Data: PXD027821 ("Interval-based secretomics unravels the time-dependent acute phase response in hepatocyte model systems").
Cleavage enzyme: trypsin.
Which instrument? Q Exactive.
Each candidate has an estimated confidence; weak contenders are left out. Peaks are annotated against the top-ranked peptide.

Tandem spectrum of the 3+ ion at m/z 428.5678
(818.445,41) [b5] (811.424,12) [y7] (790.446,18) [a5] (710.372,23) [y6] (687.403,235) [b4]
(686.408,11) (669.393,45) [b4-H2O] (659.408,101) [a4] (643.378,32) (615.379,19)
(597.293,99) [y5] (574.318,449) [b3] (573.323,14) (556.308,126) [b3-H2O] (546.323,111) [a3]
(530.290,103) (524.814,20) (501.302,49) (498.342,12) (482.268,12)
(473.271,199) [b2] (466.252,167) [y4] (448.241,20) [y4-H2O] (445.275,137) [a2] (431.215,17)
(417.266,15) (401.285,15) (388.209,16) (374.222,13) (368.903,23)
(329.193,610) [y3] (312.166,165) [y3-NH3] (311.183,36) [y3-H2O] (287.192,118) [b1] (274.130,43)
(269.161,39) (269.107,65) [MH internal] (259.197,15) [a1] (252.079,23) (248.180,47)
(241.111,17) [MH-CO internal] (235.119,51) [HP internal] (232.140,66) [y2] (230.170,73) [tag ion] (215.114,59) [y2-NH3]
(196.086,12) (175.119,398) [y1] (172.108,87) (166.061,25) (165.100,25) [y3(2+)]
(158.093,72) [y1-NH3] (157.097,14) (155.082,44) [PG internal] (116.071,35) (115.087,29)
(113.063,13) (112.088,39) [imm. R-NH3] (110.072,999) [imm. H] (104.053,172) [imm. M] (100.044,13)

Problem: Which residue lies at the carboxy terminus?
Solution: The residue is arginine (R).

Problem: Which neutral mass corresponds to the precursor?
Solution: With 1.00728 as the proton mass, (m/z − 1.00728) × 3 = 1282.682 Da.

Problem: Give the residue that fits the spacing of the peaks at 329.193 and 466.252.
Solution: Difference 137.059, in line with histidine (H) (residue mass 137.059).

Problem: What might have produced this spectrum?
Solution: [TMT6plex]-GWTLMHPGR 99%

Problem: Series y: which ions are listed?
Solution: y1, y2, y3, y4, y5, y6 and y7.

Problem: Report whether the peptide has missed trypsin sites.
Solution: It has none.